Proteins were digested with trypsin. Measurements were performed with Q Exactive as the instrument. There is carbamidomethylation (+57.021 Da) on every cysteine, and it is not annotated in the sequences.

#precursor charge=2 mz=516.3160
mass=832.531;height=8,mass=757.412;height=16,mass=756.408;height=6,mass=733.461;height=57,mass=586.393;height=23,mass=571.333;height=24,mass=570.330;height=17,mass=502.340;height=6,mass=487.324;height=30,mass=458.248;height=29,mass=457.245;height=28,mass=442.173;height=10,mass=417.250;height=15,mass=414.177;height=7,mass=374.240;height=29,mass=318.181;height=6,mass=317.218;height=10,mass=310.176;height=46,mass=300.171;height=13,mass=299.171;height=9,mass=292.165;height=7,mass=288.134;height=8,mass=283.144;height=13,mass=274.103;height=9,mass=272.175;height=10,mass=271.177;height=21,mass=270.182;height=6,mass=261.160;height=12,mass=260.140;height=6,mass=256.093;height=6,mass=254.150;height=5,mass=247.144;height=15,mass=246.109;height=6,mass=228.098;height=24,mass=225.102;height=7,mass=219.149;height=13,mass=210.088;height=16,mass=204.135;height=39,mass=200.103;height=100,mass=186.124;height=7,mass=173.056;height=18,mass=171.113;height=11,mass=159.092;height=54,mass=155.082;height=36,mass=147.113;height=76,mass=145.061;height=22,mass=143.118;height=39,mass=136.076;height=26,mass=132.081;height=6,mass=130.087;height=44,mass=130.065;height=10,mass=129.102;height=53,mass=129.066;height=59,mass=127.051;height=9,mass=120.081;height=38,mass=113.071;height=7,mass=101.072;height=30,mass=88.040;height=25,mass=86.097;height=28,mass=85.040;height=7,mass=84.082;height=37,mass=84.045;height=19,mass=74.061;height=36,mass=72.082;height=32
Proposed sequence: GAAVFVLGIGK
Conf.: confident, 99%
Mods: none
Formula: C49H82N12O12
Explained intensity: 58%
Bonds covered: 9 of 10
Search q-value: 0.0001
Observed mass: 1030.617 Da
Order not fixed by the main ion series: G1-A2
Matched peaks: 72.082 -> imm. V, 84.082 -> imm. K-NH3, 86.097 -> imm. L/I, 101.072 -> a2, 120.081 -> imm. F, 129.066 -> b2, 129.102 -> y1-H2O, 130.087 -> y1-NH3, 143.118 -> int(AV-CO), 147.113 -> y1, 171.113 -> int(AV), 186.124 -> y2-H2O, 200.103 -> b3, 204.135 -> y2, 219.149 -> int(VF-CO), 247.144 -> int(VF), 270.182 -> int(VLG), 271.177 -> a4, 299.171 -> b4, 317.218 -> y3, 318.181 -> int(AVF), 374.240 -> y4, 417.250 -> int(AVFV), 487.324 -> y5, 586.393 -> y6, 733.461 -> y7, 832.531 -> y8
Apparently also in the isolation window: DGTWIFYK (2+, m/z 515.26): 173.056 -> b2, 274.103 -> b3, 310.176 -> y2, 457.245 -> y3, 570.330 -> y4, 756.408 -> y5